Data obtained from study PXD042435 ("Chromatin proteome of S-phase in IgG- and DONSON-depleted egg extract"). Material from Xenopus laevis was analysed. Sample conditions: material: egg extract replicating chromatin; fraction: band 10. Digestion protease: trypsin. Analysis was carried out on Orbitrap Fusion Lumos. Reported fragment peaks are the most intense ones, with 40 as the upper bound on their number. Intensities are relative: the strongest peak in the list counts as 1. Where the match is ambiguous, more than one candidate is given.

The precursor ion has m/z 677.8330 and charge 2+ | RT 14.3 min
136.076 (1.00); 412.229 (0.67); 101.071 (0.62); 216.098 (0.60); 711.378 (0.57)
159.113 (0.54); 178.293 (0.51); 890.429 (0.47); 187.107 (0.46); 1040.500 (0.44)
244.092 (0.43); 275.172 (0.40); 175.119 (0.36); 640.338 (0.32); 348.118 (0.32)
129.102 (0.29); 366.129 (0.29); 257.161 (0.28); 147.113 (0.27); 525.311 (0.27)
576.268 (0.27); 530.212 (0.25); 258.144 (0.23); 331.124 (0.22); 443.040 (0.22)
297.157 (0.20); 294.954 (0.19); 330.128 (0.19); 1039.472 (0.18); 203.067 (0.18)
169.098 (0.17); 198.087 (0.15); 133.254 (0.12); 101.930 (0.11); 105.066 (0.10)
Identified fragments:
ion	m/z
imm(Q)	101.071
y1-H2O	129.102
y1	147.113
a2	159.113
b2-H2O	169.098
b2	187.107
internal SQ-H2O	198.087
internal SQ	216.098
internal QD	244.092
y2-H2O	257.161
y2-NH3	258.144
y2	275.172
b3-H2O	297.157
internal DDV	330.128
internal SQD	331.124
y3	412.229
y4	525.311
y10-NH3^2	576.268
y5	640.338
y6	711.378
y9	1040.500
Possible peptides:
1. VSQDDVADLHQK - secure
Molecular formula: C56H91N17O22
Mass error: -0.7 ppm
Cleavages seen: 8 of 11
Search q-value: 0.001
Protein: Proteasome subunit beta (psmb5.S, A0A1L8HPN0)
Observed mass: 1353.651 Da
Order taken from the database: V1-S2, D4-V6